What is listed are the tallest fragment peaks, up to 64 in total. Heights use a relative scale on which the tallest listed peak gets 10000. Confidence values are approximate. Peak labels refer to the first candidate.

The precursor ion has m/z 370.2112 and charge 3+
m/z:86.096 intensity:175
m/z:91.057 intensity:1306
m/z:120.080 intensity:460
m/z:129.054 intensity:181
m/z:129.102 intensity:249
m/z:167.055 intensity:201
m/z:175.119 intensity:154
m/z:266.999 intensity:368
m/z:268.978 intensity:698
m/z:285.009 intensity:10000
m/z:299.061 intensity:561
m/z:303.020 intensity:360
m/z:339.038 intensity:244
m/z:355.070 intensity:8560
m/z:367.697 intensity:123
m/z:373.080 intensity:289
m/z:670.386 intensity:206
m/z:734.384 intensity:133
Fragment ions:
  175.12 y1
  734.38 y6
  367.70 y6^2
  670.39 y6-64
  86.10 immonium L/I
  120.08 immonium F
Assignment: FVKPM[+15.9949]ITTR
Reliability: high
Modifications: oxidation on M5 | Bond coverage: 2 of 8 | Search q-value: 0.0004

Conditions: Recorded for this sample: organism: Saccharomyces cerevisiae. Digestion enzyme: trypsin. Fragmentation by HCD.